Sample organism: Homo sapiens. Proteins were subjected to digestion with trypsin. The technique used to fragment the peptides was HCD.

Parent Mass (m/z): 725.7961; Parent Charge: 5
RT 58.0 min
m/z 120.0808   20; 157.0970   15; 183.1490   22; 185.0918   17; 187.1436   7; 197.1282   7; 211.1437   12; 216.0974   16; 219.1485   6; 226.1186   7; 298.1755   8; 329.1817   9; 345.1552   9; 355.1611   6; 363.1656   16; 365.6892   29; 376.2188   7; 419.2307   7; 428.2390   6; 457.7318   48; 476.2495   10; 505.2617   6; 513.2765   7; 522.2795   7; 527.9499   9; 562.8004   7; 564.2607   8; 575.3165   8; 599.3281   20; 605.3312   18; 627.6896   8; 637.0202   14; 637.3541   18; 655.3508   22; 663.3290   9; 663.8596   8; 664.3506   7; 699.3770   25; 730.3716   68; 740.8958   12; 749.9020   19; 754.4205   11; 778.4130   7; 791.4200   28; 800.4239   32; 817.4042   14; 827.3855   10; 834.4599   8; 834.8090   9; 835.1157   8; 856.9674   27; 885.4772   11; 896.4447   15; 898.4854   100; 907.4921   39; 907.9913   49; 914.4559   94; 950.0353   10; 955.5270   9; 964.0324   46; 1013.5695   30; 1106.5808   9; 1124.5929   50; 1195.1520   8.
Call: RLNEAAVTVSREATTLTIVFSQLPLPSPQETQK
Estimated confidence: 99%
Other candidates: none
Modifications: none; Chemical formula: C159H266N44O52; Calculated mass: 3623.9523 Da; Mass error: -2.2 ppm; Backbone bonds with an ion: 18 of 32; Protein: Cyclin-D1-binding protein 1 (CCNDBP1, O95273); Position in protein: 55-87; Precursor neutral mass: 3623.944 Da
Annotated peaks: y3 = 376.22; y4 = 505.26; y6 = 730.37; y6 2+ = 365.69; y7 = 817.40; y8 = 914.46; y8 2+ = 457.73; y10 = 1124.59; y10 2+ = 562.80; b4 = 513.28; b6 = 655.35; b7 = 754.42; b8 2+ = 428.24; b12 2+ = 663.86; b13 2+ = 699.38; b14 2+ = 749.90; b15 2+ = 800.42; b16 2+ = 856.97; b17 2+ = 907.49; b17 3+ = 605.33; b18 2+ = 964.03; b19 2+ = 1013.57; b23 3+ = 834.46; y8-H2O = 896.44; y10-H2O = 1106.58; b8-H2O 2+ = 419.23; b14-H2O 2+ = 740.90; b15-H2O 2+ = 791.42; b17-H2O 2+ = 898.49; b18-NH3 2+ = 955.53; int PS-CO = 157.10; int LP-CO = 183.15; int PS = 185.09; int LP = 211.14; int SQ = 216.10; int PQ = 226.12; int LPS = 298.18; int SQL = 329.18; int FSQ-H2O = 345.16; int PQE = 355.16; int FSQ = 363.17; int FSQL = 476.25; F immonium = 120.08; b17 2+ iso1 = 907.99